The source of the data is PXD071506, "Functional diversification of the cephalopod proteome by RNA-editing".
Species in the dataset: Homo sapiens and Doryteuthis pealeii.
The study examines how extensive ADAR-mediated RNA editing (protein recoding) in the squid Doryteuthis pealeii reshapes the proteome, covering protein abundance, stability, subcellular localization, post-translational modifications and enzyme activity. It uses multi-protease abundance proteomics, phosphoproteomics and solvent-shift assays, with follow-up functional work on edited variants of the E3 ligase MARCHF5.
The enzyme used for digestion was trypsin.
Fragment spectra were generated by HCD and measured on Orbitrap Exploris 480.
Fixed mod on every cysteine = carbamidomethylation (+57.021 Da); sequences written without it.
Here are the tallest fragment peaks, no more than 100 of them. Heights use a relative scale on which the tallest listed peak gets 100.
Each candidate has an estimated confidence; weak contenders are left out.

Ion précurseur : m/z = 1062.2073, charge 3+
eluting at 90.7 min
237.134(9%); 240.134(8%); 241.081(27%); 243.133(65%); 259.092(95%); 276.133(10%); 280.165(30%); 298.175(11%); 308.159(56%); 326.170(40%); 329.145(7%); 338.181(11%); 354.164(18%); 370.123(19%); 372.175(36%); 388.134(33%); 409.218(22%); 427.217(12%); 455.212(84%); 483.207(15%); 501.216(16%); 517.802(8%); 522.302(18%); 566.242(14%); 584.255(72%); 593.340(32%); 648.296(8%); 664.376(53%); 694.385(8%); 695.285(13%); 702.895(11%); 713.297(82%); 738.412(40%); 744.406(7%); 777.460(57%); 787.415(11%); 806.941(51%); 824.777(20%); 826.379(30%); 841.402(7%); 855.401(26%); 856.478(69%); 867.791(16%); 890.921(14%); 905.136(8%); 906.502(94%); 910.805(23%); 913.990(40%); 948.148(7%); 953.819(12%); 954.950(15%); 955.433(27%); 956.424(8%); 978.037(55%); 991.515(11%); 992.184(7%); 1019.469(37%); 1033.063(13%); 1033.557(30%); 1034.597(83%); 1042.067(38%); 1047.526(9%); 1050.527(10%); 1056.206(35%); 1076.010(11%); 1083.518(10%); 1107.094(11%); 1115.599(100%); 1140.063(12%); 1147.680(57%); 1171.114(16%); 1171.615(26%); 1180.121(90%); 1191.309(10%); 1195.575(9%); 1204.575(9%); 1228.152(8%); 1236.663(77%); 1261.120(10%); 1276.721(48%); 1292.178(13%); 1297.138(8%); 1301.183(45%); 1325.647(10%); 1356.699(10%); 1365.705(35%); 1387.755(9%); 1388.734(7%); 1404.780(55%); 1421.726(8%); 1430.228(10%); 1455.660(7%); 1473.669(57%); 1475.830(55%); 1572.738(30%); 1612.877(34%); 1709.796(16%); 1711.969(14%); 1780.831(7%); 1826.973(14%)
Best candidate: (-17.03)-QTLEEELEFQKDVHAQELKELAALAYR
Match confidence: 99%
Elemental formula: C142H222N36O47
Theoretical neutral mass: 3183.6088 Da
Share of listed intensity explained: 90%
Cleavages seen: 24 of 26
Residues the ladder does not order: Q1-T2, Y26-R27
What each peak is:
ion	m/z
y19^2+	1115.599
internal EE	259.092
y8	906.502
y20^2+	1180.121
b4	455.212
y9	1034.597
b6	713.297
y21^2+	1236.663
b5	584.255
y15^2+	856.478
internal LE	243.133
b12	1473.669
y10	1147.680
y7	777.460
b3-H2O	308.159
y13	1475.830
y17^2+	978.037
y12	1404.780
y6	664.376
y14^2+	806.941
y11	1276.721
y22^2+	1301.183
y16^2+	913.990
b3	326.170
y13^2+	738.412
y18^2+	1042.067
b17^2+	1019.469
internal LEE	372.175
y23^2+	1365.705
prec-H2O^3+	1056.206
y14	1612.877
internal EEE	388.134
y5	593.340
b7	826.379
y18-NH3^2+	1033.557
b13	1572.738
internal EE-H2O	241.081
y20-NH3^2+	1171.615
b14^2+	855.401
y3	409.218
internal EEE-H2O	370.123
internal LEE-H2O	354.164
y4	522.302
b14	1709.796
y20-H2O^2+	1171.114
internal LEEE	501.216
b16^2+	954.950
b5-H2O	566.242
y16	1826.973
b15^2+	890.921
b6-H2O	695.285
y22-H2O^2+	1292.178
y18-H2O^2+	1033.063
y24^3+	953.819
b19^2+	1140.063
a4	427.217
y2	338.181
a3	298.175
y12^2+	702.895
b18^2+	1076.010
y25^3+	991.515
y19-NH3^2+	1107.094
internal FQ	276.133
y24^2+	1430.228
y23-H2O^2+	1356.699
b21^2+	1261.120
y12-NH3	1387.755
b20^2+	1204.575
b20-H2O^2+	1195.575
internal VH	237.134
y12-NH3^2+	694.385
y9^2+	517.802
y21-NH3^2+	1228.152
b15	1780.831
b12-H2O	1455.660
internal AQE	329.145